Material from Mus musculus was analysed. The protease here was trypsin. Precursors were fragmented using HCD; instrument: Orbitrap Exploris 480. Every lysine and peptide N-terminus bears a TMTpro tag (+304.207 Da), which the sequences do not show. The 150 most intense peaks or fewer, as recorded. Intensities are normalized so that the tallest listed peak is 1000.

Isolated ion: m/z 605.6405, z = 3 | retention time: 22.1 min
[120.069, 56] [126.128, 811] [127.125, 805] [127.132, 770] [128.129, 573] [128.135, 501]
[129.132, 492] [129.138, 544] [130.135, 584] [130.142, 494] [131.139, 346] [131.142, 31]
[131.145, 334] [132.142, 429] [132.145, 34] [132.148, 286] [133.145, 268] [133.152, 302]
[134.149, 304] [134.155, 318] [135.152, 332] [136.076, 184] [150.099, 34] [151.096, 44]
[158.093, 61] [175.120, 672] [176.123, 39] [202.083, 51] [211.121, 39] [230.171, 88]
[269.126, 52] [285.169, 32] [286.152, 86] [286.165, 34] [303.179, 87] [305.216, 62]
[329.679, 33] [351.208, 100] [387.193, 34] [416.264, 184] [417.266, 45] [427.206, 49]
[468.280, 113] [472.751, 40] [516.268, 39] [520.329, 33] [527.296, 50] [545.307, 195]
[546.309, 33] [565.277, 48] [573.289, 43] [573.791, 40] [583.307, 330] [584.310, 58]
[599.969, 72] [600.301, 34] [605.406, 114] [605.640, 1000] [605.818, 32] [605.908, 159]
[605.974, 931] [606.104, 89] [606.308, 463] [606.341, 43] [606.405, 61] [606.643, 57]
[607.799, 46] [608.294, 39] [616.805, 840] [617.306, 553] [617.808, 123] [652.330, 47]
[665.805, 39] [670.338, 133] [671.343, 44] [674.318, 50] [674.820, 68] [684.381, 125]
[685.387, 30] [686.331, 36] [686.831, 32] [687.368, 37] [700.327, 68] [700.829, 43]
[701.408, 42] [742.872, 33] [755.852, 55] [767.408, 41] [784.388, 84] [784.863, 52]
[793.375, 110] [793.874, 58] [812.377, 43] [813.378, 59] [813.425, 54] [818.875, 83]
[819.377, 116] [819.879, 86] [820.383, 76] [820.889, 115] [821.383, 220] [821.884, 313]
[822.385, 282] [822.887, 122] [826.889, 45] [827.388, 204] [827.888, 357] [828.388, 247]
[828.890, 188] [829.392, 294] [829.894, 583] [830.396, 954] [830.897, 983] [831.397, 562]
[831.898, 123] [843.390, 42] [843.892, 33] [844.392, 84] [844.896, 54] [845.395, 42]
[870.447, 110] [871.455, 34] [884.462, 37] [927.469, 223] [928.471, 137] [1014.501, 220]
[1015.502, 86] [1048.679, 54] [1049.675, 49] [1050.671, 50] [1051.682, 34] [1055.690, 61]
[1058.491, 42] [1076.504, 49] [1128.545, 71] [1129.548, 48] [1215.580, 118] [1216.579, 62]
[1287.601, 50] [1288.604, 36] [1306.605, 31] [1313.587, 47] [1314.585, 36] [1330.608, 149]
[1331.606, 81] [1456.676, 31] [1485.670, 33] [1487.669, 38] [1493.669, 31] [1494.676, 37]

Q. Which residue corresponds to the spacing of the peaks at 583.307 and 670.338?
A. Measured gap 87.031 versus residue mass 87.032: a match to serine (S).

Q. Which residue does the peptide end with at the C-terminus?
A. R, arginine.

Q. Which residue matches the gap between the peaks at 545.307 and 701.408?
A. Spacing 156.101 -> arginine (R), residue mass 156.101.

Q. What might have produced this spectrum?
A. YDSNSGGEREIQR 99%

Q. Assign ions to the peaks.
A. 126.128 [reporter ion], 127.125 [reporter ion], 127.132 [reporter ion], 128.129 [reporter ion], 128.135 [reporter ion], 129.132 [reporter ion], 129.138 [reporter ion], 130.135 [reporter ion], 130.142 [reporter ion], 131.139 [reporter ion], 131.142 [reporter ion], 131.145 [reporter ion], 132.142 [reporter ion], 132.145 [reporter ion], 132.148 [reporter ion], 133.145 [reporter ion], 133.152 [reporter ion], 134.149 [reporter ion], 134.155 [reporter ion], 135.152 [reporter ion], 136.076 [imm(Y)], 158.093 [y_1-NH3], 175.120 [y_1], 176.123 [y_1 13C], 202.083 [internal SN], 285.169 [y_2-H2O], 286.152 [y_2-NH3], 303.179 [y_2], 305.216 [tag ion], 351.208 [y_5^2+], 416.264 [y_3], 417.266 [y_3 13C], 468.280 [b_1], 472.751 [y_8^2+], 516.268 [y_9^2+], 527.296 [y_4-H2O], 545.307 [y_4], 546.309 [y_4 13C], 573.289 [y_10^2+], 573.791 [y_10^2+ 13C], 583.307 [b_2], 584.310 [b_2 13C], 599.969 [parent-NH3^3+], 600.301 [parent-NH3^3+ 13C], 605.640 [parent^3+], 605.974 [parent^3+ 13C], 606.308 [parent^3+ 13C2], 606.643 [parent^3+ 13C3], 607.799 [y_11-H2O^2+], 616.805 [y_11^2+], 617.306 [y_11^2+ 13C], 617.808 [y_11^2+ 13C2], 652.330 [b_3-H2O], 665.805 [y_12-NH3^2+], 670.338 [b_3], 671.343 [b_3 13C], 674.318 [y_12^2+], 674.820 [y_12^2+ 13C], 684.381 [y_5-NH3], 685.387 [y_5-NH3 13C], 700.327 [b_10^2+], 700.829 [b_10^2+ 13C], 701.408 [y_5], 784.388 [b_4], 813.425 [y_6-NH3], 870.447 [y_7-NH3], 871.455 [y_7-NH3 13C], 927.469 [y_8-NH3], 928.471 [y_8-NH3 13C], 1014.501 [y_9-NH3], 1015.502 [y_9-NH3 13C], 1128.545 [y_10-NH3], 1129.548 [y_10-NH3 13C], 1215.580 [y_11-NH3], 1216.579 [y_11-NH3 13C], 1330.608 [y_12-NH3], 1331.606 [y_12-NH3 13C]

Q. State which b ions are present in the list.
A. b1, b2, b3, b4 and b10.

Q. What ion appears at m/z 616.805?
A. The ion at m/z 616.805 is y_11^2+, corresponding to the last 11 residues (SNSGGEREIQR), charge 2+.

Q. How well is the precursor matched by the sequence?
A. We calculate m/z 605.6366, so the error is +6.5 ppm.